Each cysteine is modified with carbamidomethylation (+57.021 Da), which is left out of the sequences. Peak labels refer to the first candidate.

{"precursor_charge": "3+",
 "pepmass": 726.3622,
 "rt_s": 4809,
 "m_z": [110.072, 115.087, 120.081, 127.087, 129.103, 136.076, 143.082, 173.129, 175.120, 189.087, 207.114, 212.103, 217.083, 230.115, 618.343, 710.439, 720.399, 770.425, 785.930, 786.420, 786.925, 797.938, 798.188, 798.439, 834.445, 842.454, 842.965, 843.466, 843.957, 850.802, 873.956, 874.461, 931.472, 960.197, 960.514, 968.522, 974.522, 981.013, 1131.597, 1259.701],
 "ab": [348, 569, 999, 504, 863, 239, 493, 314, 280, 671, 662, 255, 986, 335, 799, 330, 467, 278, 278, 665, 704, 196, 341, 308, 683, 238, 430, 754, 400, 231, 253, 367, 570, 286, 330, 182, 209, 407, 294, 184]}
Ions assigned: y9 1131.597, y10 1259.701, y14 2+ 873.956, y15 2+ 931.472, y16 2+ 981.013, b2 217.083, y1-H2O 129.103, a2 189.087, imm F 120.081, imm Y 136.076, y14 2+ M+1 874.461
Top hit: SEVDMNEIKGFYRQLYGK, probability 90%
Mods: none | Elemental formula: C97H149N25O30S | Monoisotopic mass: 2176.0623 Da | Mass error: +1.1 ppm | Taxon: Pogona vitticeps

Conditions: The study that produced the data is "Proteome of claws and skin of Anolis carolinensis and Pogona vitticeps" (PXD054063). The study covers Anolis carolinensis and Pogona vitticeps. The study tests whether genes linked to claws (hair keratin homologs and epidermal differentiation complex genes EDYM1 and EDCCs) are expressed as proteins in lizard claws. Claws or claw-bearing toes and skin of the green anole and bearded dragon were compared by shotgun proteomics. Conditions of this sample: material: back skin. The peptides come from proteins digested with trypsin. Instrument used: Orbitrap Exploris 480. Fragmentation used: HCD.